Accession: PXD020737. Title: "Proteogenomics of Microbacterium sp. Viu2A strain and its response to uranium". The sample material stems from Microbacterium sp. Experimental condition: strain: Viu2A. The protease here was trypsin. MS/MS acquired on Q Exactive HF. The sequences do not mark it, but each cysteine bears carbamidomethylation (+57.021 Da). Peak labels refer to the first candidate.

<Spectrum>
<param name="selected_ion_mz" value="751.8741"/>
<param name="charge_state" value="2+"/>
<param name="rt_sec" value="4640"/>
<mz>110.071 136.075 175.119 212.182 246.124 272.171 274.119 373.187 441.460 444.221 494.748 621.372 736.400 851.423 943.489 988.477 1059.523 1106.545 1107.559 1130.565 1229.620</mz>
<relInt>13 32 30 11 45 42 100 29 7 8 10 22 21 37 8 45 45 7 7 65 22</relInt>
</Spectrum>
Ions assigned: 175.12 is y1 +R, 621.37 is y5, 736.40 is y6 +D, 851.42 is y7 +D, 988.48 is y8 +H, 494.75 is y8²⁺, 1059.52 is y9 +A, 1130.57 is y10 +A, 1229.62 is y11 +V, 274.12 is b2 +SW, 373.19 is b3 +V, 444.22 is b4 +A, 246.12 is a2, 110.07 is immonium H
First choice: SWVAAHDDVLSFR
Certainty: 99%
Monoisotopic mass: 1501.7314 Da; Error: +1.5 ppm; Backbone bonds with an ion: 8 of 12